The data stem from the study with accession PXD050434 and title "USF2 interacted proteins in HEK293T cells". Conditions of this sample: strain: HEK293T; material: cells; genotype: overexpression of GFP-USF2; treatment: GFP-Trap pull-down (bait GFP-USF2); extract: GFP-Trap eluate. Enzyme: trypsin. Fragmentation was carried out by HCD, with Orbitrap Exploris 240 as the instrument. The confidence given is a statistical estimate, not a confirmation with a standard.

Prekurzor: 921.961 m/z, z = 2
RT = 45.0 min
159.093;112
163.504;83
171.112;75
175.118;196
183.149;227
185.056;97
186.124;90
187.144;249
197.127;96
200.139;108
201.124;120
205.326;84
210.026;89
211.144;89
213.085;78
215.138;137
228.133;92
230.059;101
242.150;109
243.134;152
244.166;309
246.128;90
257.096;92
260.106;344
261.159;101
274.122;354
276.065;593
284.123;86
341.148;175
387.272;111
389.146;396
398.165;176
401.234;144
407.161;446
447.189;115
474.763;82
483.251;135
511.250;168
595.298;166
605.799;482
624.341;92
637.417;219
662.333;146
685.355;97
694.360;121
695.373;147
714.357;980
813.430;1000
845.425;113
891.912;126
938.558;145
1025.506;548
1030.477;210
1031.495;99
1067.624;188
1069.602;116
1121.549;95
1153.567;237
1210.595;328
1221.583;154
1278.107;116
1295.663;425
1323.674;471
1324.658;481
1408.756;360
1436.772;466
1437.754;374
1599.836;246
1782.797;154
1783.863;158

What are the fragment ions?
- 341.148: int. PDQ
- 389.146: y3-18
- 398.165: int. PDQG
- 401.234: b3
- 407.161: y3
- 511.250: int. PDQGL
- 605.799: b11(2+)
- 662.333: b12(2+)
- 714.357: b6
- 813.430: b7
- 1025.506: b9
- 1030.477: y9
- 1153.567: b10
- 1210.595: b11
- 1323.674: b12
- 1408.756: a13
- 1436.772: b13

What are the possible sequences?
IMRPTDVPDQGLLC[Carbamidomethyl]DL
Confidence: almost certain

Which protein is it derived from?
Serine/threonine-protein phosphatase PP1-alpha catalytic subunit (PPP1CA, P62136), residues 189 to 204; the same sequence is also encoded elsewhere (other genes: 1).